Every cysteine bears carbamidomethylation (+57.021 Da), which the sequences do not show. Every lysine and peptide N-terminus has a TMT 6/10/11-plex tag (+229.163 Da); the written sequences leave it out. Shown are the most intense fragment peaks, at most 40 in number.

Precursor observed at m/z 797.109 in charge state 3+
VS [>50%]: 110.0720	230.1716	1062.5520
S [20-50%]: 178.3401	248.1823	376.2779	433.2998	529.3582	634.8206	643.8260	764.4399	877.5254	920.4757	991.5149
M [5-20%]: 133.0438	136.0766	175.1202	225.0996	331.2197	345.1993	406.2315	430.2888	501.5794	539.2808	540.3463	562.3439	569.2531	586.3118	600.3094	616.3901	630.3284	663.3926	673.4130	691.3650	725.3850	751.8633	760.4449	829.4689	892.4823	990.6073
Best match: TVVSGSCAAHSLLITTEGK
Conf.: 99%
Lower-ranked matches: none found
Modified residues: only the fixed ones
Molecular formula: C97[13C]8H179N25[15N]2O33S
Share of listed intensity explained: 76%
Neutral mass: 2388.305 Da
Marked peaks: intact tag (230.17), imm(H) (110.07), b(9)+ (1062.55), y(5)+ (764.44), y(2)+ (433.30), b(8)+ (991.51), b(11)-H2O++ (634.82), y(1)+ (376.28), b(11)++ (643.83), y(6)+ (877.53), b(3)+ (529.36), b(7)+ (920.48), b(10)++ (600.31), y(4)+ (663.39), y(7)+ (990.61), b(6)+ (760.44), b(2)+ (430.29), internal HS (225.10), y(3)+ (562.34), imm(C(cam)) (133.04), b(5)+ (673.41), b(1)+ (331.22), b(4)+ (616.39), a(7)+ (892.48), b(12)-H2O++ (691.37)

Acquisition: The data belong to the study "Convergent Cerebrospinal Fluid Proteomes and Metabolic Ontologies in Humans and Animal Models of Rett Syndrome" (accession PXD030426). Species listed for the study: Homo sapiens and Rattus norvegicus. Digestion of the proteins employed trypsin. How were the spectra acquired? On Orbitrap Fusion Lumos, using HCD.